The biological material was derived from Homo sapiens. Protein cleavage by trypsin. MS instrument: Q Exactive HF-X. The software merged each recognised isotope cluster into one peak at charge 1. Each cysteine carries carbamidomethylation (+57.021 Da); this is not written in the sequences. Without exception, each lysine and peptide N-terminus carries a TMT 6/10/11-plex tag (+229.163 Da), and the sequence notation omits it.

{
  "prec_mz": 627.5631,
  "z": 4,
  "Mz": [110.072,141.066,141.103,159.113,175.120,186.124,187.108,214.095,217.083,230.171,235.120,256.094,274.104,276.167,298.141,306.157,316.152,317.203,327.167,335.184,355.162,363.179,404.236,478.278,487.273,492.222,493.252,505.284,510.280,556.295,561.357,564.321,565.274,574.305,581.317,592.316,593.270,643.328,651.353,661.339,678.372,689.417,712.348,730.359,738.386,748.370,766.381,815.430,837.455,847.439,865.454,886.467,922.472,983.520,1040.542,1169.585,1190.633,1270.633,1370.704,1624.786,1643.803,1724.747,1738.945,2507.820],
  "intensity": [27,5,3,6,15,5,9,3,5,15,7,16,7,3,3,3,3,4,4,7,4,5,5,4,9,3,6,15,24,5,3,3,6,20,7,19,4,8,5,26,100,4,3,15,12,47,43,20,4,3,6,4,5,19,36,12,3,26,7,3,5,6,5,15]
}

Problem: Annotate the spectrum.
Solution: y1 = 175.120, y2 = 276.167, y4 = 510.280, y5 = 581.317, y6 = 678.372, y7 = 815.430, y8 = 886.467, y9 = 983.520, y10 = 1040.542, y11 = 1169.585, y12 = 1270.633, b1 = 317.203, b2 = 404.236, b3 = 505.284, b4 = 592.316, b6 = 766.381, b7 = 865.454, b8 = 922.472, y4-NH3 = 493.252, y16-H2O = 1624.786, b3-H2O = 487.273, b4-H2O = 574.305, b5-H2O = 661.339, b6-H2O = 748.370, b7-H2O = 847.439, a4 = 564.321, a6 = 738.386, a7 = 837.455, int(SV-CO) = 159.113, int(SV) = 187.108, int(TD) = 217.083, int(HP) = 235.120, int(GTD-H2O) = 256.094, int(GTD) = 274.104, int(TDV-H2O) = 298.141, int(PAH) = 306.157, int(TDV) = 316.152, int(EGPA) = 355.162, int(GPAH) = 363.179, Imm-H = 110.072, intact tag = 230.171

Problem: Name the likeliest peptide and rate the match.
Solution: SSTSSSVGTDVTEGPAHPAPHTR (confidence 99%)

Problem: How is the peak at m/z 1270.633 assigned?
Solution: You are looking at y12 at m/z 1270.633, which corresponds to the last 12 residues (TEGPAHPAPHTR), charge 1+.

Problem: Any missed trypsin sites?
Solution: None were missed.

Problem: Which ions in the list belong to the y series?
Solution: y1, y2, y4, y5, y6, y7, y8, y9, y10, y11 and y12.